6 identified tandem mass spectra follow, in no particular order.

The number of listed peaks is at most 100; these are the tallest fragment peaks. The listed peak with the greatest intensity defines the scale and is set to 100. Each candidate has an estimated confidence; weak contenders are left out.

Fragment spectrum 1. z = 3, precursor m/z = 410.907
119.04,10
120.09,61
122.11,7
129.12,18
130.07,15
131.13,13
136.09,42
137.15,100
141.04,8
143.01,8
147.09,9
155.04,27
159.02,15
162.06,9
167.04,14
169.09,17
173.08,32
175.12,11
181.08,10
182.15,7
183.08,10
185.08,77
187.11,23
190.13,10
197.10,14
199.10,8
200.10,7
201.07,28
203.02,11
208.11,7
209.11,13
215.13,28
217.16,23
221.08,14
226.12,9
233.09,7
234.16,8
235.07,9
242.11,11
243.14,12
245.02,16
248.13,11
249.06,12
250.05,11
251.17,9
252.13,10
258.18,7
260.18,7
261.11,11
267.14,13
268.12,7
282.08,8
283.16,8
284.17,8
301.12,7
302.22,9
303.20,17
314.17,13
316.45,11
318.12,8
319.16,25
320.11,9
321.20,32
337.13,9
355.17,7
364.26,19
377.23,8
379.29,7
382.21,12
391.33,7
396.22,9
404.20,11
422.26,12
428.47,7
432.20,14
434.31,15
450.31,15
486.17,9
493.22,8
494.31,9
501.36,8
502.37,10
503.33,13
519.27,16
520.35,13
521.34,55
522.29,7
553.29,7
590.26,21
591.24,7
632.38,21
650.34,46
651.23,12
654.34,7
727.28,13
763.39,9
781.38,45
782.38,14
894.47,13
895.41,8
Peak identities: 167.04 -> y1-H2O, 169.09 -> b3++, 185.08 -> y1, 190.13 -> b2-H2O, 208.11 -> b2, 303.20 -> y2-H2O, 319.16 -> b3-H2O, 321.20 -> y2, 337.13 -> b3, 391.33 -> y6++, 422.26 -> a4, 432.20 -> b4-H2O, 434.31 -> y3, 450.31 -> b4, 503.33 -> y4-H2O or y8-H2O++, 521.34 -> y4, 522.29 -> y4 isotope, 650.34 -> y5, 651.23 -> y5 isotope, 781.38 -> y6, 782.38 -> y6 isotope, 894.47 -> y7, 895.41 -> y7 isotope
Proposed sequence: K[Label:13C(6)15N(2)]AEIMESIK[Label:13C(6)15N(2)]R[Label:13C(6)15N(4)] - very high
Explained intensity: 31%

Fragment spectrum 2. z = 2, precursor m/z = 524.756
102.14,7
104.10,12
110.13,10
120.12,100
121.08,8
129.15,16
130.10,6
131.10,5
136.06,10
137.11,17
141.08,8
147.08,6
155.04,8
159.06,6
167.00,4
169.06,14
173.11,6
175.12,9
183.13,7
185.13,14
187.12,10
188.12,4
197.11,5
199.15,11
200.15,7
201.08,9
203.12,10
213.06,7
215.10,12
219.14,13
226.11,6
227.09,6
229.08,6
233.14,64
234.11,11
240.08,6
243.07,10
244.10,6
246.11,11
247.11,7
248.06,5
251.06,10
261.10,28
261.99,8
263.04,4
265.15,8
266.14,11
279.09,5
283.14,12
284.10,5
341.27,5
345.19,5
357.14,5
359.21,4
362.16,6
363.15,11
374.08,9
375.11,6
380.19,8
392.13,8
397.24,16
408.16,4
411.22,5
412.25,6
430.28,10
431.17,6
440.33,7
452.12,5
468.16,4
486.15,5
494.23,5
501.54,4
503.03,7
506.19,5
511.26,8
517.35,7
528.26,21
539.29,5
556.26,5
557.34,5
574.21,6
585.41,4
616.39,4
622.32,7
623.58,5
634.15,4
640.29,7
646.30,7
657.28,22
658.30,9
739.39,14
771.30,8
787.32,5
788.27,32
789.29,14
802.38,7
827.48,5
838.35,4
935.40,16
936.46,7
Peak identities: 104.10 -> Imm-M, 120.12 -> Imm-F, 137.11 -> y1-H2O, 155.04 -> y1, 233.14 -> a2, 243.07 -> b2-H2O, 261.10 -> b2, 266.14 -> y2-NH3, 283.14 -> y2, 374.08 -> b3-H2O, 380.19 -> y3-NH3, 392.13 -> b3, 397.24 -> y3, 511.26 -> y4-NH3, 528.26 -> y4, 634.15 -> b5-H2O, 640.29 -> y5-NH3, 657.28 -> y5, 658.30 -> y5 isotope, 771.30 -> y6-NH3, 788.27 -> y6, 789.29 -> y6 isotope, 935.40 -> y7, 936.46 -> y7 isotope
Proposed sequence: LFMEMNQK[Label:13C(6)15N(2)] - very high
Explained intensity: 46%

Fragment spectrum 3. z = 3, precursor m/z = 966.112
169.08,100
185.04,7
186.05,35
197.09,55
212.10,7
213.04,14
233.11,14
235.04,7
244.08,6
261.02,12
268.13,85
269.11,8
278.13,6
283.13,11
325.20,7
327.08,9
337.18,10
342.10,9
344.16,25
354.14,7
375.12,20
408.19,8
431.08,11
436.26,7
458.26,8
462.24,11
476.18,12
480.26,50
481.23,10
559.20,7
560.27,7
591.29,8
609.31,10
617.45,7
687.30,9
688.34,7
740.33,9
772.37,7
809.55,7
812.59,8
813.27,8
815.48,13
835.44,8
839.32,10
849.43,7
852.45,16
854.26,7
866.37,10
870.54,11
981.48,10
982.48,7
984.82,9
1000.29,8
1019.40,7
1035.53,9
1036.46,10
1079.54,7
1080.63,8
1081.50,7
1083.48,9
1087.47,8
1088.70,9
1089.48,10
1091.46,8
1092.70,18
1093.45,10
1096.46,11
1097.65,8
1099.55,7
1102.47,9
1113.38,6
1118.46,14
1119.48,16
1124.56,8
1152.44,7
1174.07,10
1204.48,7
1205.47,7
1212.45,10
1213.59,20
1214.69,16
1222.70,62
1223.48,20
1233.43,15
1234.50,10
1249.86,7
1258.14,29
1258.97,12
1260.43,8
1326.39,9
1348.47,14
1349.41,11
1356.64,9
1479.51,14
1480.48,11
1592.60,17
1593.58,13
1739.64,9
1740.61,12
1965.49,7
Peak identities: 186.05 -> b2, 268.13 -> y2, 283.13 -> b3, 354.14 -> a4, 436.26 -> b5-NH3, 462.24 -> y4-H2O, 480.26 -> y4, 481.23 -> y4 isotope, 591.29 -> y5-H2O, 609.31 -> y5, 740.33 -> y12++, 815.48 -> y20+++, 839.32 -> y21+++, 849.43 -> y7-NH3, 866.37 -> y7, 870.54 -> y14++, 981.48 -> y8, 982.48 -> y8 isotope, 984.82 -> y16++, 1035.53 -> y17++, 1083.48 -> y18-H2O++, 1092.70 -> y18++, 1118.46 -> y9, 1174.07 -> y19++, 1213.59 -> y20-H2O++, 1222.70 -> y20++, 1233.43 -> y10, 1234.50 -> y10 isotope, 1258.14 -> y21++, 1348.47 -> y11, 1349.41 -> y11 isotope, 1479.51 -> y12, 1480.48 -> y12 isotope, 1592.60 -> y13, 1593.58 -> y13 isotope, 1739.64 -> y14, 1740.61 -> y14 isotope
Proposed sequence: GQPVAPYNTTQFLMDDHDQEEPDLK[Label:13C(6)15N(2)] - very high
Explained intensity: 46%

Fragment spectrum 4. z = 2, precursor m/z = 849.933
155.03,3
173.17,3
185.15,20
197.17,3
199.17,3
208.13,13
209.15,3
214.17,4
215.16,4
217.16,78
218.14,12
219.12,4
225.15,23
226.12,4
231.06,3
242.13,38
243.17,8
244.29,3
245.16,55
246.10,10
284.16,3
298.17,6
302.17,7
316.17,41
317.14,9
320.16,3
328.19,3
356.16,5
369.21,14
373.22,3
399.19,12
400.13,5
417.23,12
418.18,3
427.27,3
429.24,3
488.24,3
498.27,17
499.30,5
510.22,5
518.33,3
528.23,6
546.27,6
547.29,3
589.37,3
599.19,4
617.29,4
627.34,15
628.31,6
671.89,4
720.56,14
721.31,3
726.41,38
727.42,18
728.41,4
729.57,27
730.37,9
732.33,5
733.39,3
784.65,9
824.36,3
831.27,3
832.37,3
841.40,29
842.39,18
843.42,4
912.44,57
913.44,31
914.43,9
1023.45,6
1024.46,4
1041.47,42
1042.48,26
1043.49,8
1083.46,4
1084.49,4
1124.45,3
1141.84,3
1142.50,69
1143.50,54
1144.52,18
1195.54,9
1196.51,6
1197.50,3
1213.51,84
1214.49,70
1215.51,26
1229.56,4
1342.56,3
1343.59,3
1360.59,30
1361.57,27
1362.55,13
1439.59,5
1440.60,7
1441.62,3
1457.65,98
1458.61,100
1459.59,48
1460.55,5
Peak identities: 185.15 -> y1, 214.17 -> a2, 225.15 -> b2-NH3, 242.13 -> b2, 298.17 -> y2, 369.21 -> y3, 498.27 -> y4, 499.30 -> y4 isotope, 627.34 -> y5, 628.31 -> y5 isotope, 720.56 -> y13-H2O++, 726.41 -> y6, 727.42 -> y6 isotope, 729.57 -> y13++, 824.36 -> y7-NH3, 912.44 -> y8, 913.44 -> y8 isotope, 1023.45 -> y9-H2O, 1041.47 -> y9, 1042.48 -> y9 isotope, 1124.45 -> y10-H2O, 1142.50 -> y10, 1143.50 -> y10 isotope, 1195.54 -> y11-H2O, 1213.51 -> y11, 1214.49 -> y11 isotope, 1342.56 -> y12-H2O, 1343.59 -> y12-NH3, 1360.59 -> y12, 1361.57 -> y12 isotope, 1439.59 -> y13-H2O, 1440.60 -> y13-NH3, 1441.62 -> y13-NH3 isotope, 1457.65 -> y13, 1458.61 -> y13 isotope
Proposed sequence: LQPFATEADVEEALR[Label:13C(6)15N(4)] - very high
Explained intensity: 62%

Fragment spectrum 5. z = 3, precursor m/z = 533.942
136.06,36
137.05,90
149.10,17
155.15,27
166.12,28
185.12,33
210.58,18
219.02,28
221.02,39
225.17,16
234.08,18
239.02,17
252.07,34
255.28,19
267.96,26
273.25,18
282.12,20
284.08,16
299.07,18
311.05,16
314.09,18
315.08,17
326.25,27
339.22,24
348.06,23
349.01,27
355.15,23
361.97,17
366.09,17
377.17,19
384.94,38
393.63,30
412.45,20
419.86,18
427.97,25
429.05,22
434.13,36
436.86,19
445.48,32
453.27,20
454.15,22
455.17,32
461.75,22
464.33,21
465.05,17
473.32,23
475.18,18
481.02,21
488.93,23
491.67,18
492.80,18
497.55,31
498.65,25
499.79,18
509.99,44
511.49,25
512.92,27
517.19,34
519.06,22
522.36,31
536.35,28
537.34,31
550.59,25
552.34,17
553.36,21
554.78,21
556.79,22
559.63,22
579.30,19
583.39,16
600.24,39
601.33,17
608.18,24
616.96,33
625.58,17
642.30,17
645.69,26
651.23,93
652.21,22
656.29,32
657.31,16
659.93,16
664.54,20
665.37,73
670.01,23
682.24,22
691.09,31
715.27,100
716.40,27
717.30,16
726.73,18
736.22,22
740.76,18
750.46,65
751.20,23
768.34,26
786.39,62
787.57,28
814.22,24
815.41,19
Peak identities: 137.05 -> y1-H2O or b2++, 155.15 -> y1, 252.07 -> y2, 273.25 -> b2, 339.22 -> y3, 393.63 -> b7++, 453.27 -> y4, 473.32 -> b4, 600.24 -> y5, 601.33 -> y5 isotope, 664.54 -> y12++, 715.27 -> y6, 716.40 -> y6 isotope, 786.39 -> b7, 787.57 -> b7 isotope, 814.22 -> y7
Proposed sequence: K[Label:13C(6)15N(2)]K[Label:13C(6)15N(2)]AEPSEVDM[Oxidation]NSPK[Label:13C(6)15N(2)] - very high
Explained intensity: 22%

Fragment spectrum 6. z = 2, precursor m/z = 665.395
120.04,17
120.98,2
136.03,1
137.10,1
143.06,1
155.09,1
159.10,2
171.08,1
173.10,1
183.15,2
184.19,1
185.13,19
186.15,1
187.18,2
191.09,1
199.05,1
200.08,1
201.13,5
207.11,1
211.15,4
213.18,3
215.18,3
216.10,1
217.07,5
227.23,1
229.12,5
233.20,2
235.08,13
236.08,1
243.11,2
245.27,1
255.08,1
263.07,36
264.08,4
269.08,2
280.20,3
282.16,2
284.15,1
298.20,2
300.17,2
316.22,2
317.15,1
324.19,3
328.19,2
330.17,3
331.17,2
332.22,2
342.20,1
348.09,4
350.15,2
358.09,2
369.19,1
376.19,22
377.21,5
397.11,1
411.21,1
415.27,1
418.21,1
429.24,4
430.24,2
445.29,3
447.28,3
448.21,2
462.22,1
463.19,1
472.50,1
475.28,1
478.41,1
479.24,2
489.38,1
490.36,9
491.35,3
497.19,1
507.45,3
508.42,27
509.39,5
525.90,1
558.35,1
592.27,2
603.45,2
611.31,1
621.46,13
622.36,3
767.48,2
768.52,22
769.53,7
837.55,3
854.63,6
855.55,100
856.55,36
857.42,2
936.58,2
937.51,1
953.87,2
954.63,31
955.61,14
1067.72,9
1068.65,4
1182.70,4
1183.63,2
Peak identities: 185.13 -> y1, 235.08 -> a2, 263.07 -> b2, 280.20 -> y2-H2O, 298.20 -> y2, 376.19 -> b3, 377.21 -> b3 isotope, 447.28 -> a4, 490.36 -> y4-H2O, 508.42 -> y4, 509.39 -> y4 isotope, 621.46 -> y5, 622.36 -> y5 isotope, 768.52 -> y6, 769.53 -> y6 isotope, 837.55 -> y7-H2O, 855.55 -> y7, 856.55 -> y7 isotope, 936.58 -> y8-H2O, 937.51 -> y8-H2O isotope, 954.63 -> y8, 955.61 -> y8 isotope, 1067.72 -> y9, 1068.65 -> y9 isotope, 1182.70 -> y10, 1183.63 -> y10 isotope
Proposed sequence: FDLVSFIPLLR[Label:13C(6)15N(4)] - very high
Explained intensity: 71%

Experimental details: Sample source (organism): Homo sapiens. Measured on Orbitrap Fusion. Low-resolution MS/MS; allow 0.5 m/z on fragment masses.